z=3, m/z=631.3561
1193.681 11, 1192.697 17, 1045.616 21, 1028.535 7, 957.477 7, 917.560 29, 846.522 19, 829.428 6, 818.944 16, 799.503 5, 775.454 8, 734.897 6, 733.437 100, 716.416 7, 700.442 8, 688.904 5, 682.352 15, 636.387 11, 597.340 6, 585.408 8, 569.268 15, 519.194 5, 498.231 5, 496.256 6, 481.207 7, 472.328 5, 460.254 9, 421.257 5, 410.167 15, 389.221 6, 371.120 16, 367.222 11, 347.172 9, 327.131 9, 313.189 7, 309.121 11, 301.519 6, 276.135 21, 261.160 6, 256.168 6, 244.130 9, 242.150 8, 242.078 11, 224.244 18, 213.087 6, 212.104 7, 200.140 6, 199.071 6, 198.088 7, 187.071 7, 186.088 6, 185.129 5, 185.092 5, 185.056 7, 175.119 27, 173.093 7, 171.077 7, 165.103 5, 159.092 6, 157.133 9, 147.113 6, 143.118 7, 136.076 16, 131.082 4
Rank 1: QSQTAALFQALPSKFVR, strong, 90%
Monoisotopic mass: 1891.0316 Da; Error: +7.9 ppm; Matched intensity: 61%; Cleavages seen: 9 of 16; Order taken from the database: Q1-A5, A6-L7, S13-K14, F15-V16
Identified fragments: 175.119 is y1+ | 421.257 is y3+ | 636.387 is y5+ | 733.437 is y6+ | 367.222 is y6++ | 846.522 is y7+ | 917.560 is y8+ | 1045.616 is y9+ | 1192.697 is y10+ | 688.904 is y12++ | 716.416 is y6-NH3+ | 198.088 is b2-H2O+ | 199.071 is b2-NH3+ | 327.131 is b3-NH3+ | 498.231 is b5-H2O+ | 569.268 is b6-H2O+ | 682.352 is b7-H2O+ | 829.428 is b8-H2O+ | 957.477 is b9-H2O+ | 157.133 is int AL-CO | 173.093 is int TA | 185.092 is int PS | 185.129 is int AL | 244.130 is int TAA | 256.168 is int AAL | 261.160 is int LF | 276.135 is int FQ | 313.189 is int QAL | 347.172 is int FQA | 389.221 is int LFQ | 460.254 is int ALFQ

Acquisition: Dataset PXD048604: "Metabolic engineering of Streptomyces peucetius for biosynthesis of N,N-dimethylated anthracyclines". The sample material stems from Streptomyces peucetius subsp. caesius. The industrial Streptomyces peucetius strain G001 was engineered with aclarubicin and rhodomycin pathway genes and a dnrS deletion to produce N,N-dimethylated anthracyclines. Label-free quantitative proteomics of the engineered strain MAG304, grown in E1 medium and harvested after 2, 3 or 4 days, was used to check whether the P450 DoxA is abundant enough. Proteins were cut into peptides with trypsin. Instrument: Q Exactive HF, HCD.